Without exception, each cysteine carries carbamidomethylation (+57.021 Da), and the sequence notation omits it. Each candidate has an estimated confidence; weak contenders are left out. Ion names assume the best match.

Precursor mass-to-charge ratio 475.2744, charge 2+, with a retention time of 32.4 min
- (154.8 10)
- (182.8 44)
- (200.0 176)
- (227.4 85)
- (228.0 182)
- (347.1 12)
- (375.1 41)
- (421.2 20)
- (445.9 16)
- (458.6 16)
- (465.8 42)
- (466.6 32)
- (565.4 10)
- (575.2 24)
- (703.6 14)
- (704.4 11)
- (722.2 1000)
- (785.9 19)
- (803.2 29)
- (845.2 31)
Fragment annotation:
| m/z | ion |
|---|---|
| 575.2 | y5 |
| 722.2 | y6 |
| 228.0 | b2 |
| 375.1 | b3 |
| 803.2 | b7 |
| 200.0 | a2 |
| 347.1 | a3 |
Proposed peptide: NIFETVVK
Match confidence: confident, 99%
Mods: none
Chemical formula: C44H72N10O13
Theoretical neutral mass: 948.5280 Da
Precursor error: +6.5 ppm
Matched intensity: 81%
Bond coverage: 3 of 7
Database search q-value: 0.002
Protein: Glucose-6-phosphate isomerase (pgi, A0A2T5IJ61)
Species: Trichococcus patagoniensis
Order taken from the database: N1-I2, E4-V7

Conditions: The specimen is from Trichococcus patagoniensis. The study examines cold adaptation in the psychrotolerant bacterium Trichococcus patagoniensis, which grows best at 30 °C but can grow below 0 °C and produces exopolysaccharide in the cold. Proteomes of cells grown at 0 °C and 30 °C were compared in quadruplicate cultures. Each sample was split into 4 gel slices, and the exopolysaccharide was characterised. Sample conditions: strain: DSM 18806T; material: cells; treatment: growth at 0 °C; extract: French press lysate, in-gel tryptic digest; fraction: gel slice c. Cleaved with trypsin. These are CID spectra acquired on LTQ Orbitrap. Fragment tolerance: 0.5 m/z.